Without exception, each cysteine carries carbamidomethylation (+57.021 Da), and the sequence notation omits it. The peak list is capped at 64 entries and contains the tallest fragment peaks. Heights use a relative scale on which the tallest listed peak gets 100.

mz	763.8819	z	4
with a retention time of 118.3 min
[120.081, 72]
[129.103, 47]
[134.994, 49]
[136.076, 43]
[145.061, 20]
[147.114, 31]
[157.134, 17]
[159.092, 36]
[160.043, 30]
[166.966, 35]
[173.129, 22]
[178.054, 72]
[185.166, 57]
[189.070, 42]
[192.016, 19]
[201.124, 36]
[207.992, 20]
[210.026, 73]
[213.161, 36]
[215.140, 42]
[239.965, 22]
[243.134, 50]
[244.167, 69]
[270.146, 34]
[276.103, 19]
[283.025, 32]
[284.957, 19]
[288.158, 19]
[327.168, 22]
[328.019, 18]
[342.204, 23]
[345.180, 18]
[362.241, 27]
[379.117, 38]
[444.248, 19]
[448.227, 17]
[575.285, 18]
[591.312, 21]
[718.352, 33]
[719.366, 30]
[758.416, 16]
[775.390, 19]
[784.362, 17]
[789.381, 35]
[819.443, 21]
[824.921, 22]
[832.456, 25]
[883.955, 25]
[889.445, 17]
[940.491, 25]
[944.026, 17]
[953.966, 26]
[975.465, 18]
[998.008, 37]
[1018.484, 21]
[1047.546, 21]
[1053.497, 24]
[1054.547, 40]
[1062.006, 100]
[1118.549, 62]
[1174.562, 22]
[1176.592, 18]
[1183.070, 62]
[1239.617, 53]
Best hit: MGSSLVIEISEEEVNKMESQLQNDSKK (0.99)
Calculated mass: 3051.4740 Da | Bond coverage: 18 of 26 | Species: Homo sapiens | Neutral mass: 3051.498 Da | Residues whose order the peaks leave open: M1-G2, S4-V6, N15-M17, S19-Q20, N23-D24, S25-K26
Marked peaks: y1-H2O (129.10) | y1 (147.11) | b2 (189.07) | internal-SSL-H2O (270.15) | b3 (276.10) | internal-SSL (288.16) | internal-VIE (342.20) | internal-GSSL (345.18) | y3 (362.24) | b6 (575.29) | y5 (591.31) | y6 (719.37) | y13++ (775.39) | y14++ (824.92) | y7 (832.46) | y15++ (889.45) | y16++ (953.97) | y17++ (1018.48) | y9 (1047.55) | y18-NH3++ (1053.50) | y18++ (1062.01) | y19++ (1118.55) | y20-NH3++ (1174.56) | y10 (1176.59) | y20++ (1183.07) | y21++ (1239.62)

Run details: Organism: Homo sapiens. Conditions of this sample: strain: HEK293; material: cells; method: affinity purification LC-MS/MS, Q Exactive. Protease for the digest: trypsin. The fragments were produced by HCD.